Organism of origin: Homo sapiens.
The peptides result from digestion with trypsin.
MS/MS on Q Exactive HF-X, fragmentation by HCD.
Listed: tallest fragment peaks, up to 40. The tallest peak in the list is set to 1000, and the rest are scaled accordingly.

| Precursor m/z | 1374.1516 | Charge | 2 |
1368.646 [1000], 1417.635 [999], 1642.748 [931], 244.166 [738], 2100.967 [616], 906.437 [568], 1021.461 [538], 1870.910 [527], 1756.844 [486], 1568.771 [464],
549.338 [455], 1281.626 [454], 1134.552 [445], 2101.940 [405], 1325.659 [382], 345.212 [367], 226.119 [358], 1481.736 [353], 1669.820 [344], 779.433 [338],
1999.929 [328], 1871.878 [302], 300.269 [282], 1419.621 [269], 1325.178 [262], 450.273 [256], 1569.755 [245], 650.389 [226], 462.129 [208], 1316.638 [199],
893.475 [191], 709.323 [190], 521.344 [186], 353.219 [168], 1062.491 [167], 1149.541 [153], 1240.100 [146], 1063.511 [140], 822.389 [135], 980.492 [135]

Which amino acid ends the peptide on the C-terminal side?
K, lysine.

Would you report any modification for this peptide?
Yes. The peptide carries the following: phosphorylation on S4 and carbamidomethylation on C19.

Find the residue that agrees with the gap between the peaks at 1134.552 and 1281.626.
The match is phenylalanine (F): gap 147.074, residue mass 147.068.

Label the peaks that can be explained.
244.166 (y2) | 345.212 (y3) | 353.219 (b4-H3PO4) | 450.273 (b5-H3PO4) | 549.338 (b6-H3PO4) | 650.389 (b7-H3PO4) | 779.433 (b8-H3PO4) | 893.475 (b9-H3PO4) | 906.437 (y8) | 980.492 (b10-H3PO4) | 1021.461 (y9) | 1134.552 (y10) | 1240.100 (y23-H3PO4²⁺) | 1281.626 (y11) | 1325.178 (p-H3PO4²⁺) | 1368.646 (y12) | 1481.736 (y13) | 1568.771 (y14) | 1669.820 (y15) | 1756.844 (y16) | 1870.910 (y17) | 1999.929 (y18) | 2100.967 (y19)

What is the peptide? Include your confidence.
VALS(ph)PVTENSTSLSFLDSC(cam)NSLTPK
Confidence: 0.99

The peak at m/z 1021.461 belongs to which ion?
m/z 1021.461 is y9: the last 9 residues (DSCNSLTPK), charge 1+.

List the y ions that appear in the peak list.
y2, y3, y8, y9, y10, y11, y12, y13, y14, y15, y16, y17, y18 and y19.

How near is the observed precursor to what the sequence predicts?
A theoretical m/z of 1374.1459 puts the error at +4.1 ppm.